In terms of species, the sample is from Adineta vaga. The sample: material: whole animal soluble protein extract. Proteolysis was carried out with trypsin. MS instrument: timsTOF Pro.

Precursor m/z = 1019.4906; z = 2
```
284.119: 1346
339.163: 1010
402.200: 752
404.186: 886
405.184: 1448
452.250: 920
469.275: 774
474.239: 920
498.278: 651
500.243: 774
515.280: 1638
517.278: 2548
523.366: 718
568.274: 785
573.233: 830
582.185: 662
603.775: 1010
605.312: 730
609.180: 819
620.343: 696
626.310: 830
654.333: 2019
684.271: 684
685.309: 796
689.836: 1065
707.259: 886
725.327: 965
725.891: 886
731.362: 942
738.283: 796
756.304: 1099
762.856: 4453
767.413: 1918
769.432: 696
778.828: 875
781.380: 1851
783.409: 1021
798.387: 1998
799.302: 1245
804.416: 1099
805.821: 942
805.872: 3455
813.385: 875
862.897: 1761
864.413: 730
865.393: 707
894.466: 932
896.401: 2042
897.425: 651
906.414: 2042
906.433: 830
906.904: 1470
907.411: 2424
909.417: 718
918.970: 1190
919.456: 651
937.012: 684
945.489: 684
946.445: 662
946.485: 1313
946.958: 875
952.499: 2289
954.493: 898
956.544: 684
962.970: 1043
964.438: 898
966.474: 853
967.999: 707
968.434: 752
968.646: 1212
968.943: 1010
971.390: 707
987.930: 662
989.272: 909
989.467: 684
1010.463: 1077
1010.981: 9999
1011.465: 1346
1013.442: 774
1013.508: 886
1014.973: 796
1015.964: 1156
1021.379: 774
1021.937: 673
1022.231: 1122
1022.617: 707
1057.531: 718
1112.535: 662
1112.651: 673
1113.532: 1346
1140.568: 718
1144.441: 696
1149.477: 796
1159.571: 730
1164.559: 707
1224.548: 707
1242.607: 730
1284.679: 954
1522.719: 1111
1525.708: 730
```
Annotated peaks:
y3 +NDR	404.186
y4 +I	517.278
y5 +H	654.333
y6 +L	767.413
y8 +GQ	952.499
y9 +C[+57.0215]	1112.535
y14 2+	805.872
y15 2+ +N	862.897
y16 2+ +S	906.414
b5	515.280
b8 +PAD	798.387
y4-NH3	500.243
b8-NH3	781.380
b9-NH3	909.417
precursor-NH3 2+	1010.981
int. ISNS	402.200
Best candidate: IISNSPADQC[+57.0215]GQLHINDR
Match confidence: confident
Mass error: -1.5 ppm; Intensity explained: 31%; Bonds covered: 11 of 17; Precursor neutral mass: 2036.967 Da